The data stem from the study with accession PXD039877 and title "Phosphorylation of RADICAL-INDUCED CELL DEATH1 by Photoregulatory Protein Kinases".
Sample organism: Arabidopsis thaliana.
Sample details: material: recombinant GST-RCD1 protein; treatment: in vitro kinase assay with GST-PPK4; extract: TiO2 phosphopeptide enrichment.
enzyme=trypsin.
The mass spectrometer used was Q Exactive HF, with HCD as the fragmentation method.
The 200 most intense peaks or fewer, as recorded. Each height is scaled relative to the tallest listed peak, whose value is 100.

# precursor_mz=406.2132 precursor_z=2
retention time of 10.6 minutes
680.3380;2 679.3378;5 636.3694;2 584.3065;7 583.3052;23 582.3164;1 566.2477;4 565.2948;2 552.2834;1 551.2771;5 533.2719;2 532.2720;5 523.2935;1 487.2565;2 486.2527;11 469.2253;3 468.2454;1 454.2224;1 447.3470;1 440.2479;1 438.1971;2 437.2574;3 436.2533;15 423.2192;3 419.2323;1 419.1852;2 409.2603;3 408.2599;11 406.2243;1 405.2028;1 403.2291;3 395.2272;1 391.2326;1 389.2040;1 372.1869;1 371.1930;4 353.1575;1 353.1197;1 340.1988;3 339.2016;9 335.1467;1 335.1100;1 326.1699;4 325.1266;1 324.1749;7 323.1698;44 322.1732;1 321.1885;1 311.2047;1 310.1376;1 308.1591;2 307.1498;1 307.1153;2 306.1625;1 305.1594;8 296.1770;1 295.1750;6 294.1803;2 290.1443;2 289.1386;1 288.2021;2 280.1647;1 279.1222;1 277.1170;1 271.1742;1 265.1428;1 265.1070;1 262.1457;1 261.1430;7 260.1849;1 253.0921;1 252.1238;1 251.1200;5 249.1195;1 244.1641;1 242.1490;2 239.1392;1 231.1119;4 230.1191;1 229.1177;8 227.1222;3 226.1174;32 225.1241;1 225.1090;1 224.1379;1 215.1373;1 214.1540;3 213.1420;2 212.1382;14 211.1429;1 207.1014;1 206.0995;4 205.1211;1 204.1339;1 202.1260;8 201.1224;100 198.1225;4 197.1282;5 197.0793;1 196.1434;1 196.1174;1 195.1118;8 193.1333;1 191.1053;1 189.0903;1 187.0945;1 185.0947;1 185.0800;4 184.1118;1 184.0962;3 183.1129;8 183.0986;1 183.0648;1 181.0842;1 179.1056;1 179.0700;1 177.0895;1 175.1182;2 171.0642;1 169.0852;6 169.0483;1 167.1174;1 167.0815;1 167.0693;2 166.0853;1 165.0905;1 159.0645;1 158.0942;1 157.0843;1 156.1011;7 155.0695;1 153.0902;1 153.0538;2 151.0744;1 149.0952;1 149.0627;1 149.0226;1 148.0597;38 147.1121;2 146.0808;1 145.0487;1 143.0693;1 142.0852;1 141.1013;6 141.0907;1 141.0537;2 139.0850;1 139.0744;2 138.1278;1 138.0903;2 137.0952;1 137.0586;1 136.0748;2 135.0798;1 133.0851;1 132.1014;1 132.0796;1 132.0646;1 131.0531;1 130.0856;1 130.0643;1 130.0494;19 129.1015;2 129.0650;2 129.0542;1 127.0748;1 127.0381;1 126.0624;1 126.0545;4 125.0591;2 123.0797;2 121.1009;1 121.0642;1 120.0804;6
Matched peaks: y1 148.06 | y2 261.14 | y3 389.20 | y4 486.25 | y5 583.31 | b2 229.12 | b3 326.17 | b4 423.22 | b5 551.28 | y1-H2O 130.05 | y3-H2O 371.19 | y4-H2O 468.25 | y4-NH3 469.23 | y5-H2O 565.29 | b3-H2O 308.16 | a2 201.12 | a4 395.23 | internal PP-CO 167.12 | internal PP 195.11 | internal PQ-CO 198.12 | internal LP 211.14 | internal QL-CO 214.15 | internal PQ 226.12 | internal QL 242.15 | internal PPQ 323.17 | internal PQL 339.20 | internal LPPQ 436.25 | y1-H2O+i 131.05 | y1+i 149.06 | internal PP+i 196.12 | a2+i 202.13 | internal PQ+i 227.12 | b2+i 230.12 | y2+i 262.15 | internal PPQ+i 324.17 | internal LPPQ+i 437.26 | y4+i 487.26 | b5+i 552.28 | y5+i 584.31
Assignment: DLPPQLE (95%)
Monoisotopic mass: 810.4123 Da; Backbone bonds with an ion: 5 of 6; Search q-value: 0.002; Order taken from the database: D1-L2